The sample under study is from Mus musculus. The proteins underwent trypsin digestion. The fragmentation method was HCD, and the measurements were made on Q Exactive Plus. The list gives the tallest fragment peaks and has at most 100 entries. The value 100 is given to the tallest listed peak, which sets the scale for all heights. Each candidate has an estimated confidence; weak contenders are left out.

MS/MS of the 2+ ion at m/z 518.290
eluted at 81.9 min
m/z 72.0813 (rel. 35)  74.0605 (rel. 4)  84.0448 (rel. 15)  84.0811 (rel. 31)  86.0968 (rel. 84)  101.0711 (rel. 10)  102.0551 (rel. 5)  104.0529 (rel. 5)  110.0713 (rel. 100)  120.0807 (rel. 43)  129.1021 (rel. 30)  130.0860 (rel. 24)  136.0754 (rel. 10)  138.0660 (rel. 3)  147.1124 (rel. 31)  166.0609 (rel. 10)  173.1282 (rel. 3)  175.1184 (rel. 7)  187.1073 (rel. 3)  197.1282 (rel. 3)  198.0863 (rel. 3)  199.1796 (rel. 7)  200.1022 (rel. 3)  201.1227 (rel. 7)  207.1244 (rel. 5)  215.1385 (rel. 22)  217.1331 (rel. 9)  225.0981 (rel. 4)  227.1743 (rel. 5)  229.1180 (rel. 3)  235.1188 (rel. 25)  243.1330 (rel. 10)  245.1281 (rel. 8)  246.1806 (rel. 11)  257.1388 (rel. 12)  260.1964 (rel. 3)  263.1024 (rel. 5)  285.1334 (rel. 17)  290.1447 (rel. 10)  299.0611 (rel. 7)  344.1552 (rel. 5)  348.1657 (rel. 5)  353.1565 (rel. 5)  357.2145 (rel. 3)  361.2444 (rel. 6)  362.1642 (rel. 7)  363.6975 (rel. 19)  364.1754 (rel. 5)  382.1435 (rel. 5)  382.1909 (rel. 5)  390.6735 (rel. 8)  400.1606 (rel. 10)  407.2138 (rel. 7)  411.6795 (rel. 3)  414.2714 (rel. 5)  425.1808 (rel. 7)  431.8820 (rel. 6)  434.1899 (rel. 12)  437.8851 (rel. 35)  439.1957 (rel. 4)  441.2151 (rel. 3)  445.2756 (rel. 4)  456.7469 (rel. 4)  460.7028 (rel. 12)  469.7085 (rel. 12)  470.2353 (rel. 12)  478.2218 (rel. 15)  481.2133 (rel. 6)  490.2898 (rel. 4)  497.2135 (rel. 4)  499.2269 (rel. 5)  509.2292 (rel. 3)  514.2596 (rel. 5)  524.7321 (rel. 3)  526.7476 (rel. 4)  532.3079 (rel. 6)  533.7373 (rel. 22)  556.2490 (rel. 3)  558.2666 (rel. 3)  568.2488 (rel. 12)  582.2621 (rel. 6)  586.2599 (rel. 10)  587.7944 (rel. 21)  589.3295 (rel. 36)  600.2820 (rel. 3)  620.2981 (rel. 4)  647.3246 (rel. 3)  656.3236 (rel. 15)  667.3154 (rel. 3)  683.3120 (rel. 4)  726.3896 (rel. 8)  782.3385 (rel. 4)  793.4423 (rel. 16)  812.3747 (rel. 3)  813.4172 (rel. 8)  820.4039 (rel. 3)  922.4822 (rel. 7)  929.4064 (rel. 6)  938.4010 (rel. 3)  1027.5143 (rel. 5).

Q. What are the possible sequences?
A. {"IEGFVETLK": 0.99}

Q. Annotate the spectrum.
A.
mz,ion
72.0813,imm. V
74.0605,imm. T
84.0448,imm. E-H2O
84.0811,imm. K-NH3
86.0968,imm. L/I
102.0551,imm. E
120.0807,imm. F
129.1021,y1-H2O
130.0860,y1-NH3
147.1124,y1
215.1385,a2
243.1330,b2
260.1964,y2
361.2444,y3
490.2898,y4
793.4423,y7
922.4822,y8

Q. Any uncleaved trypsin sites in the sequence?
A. Zero.

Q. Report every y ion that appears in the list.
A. y1, y2, y3, y4, y7 and y8.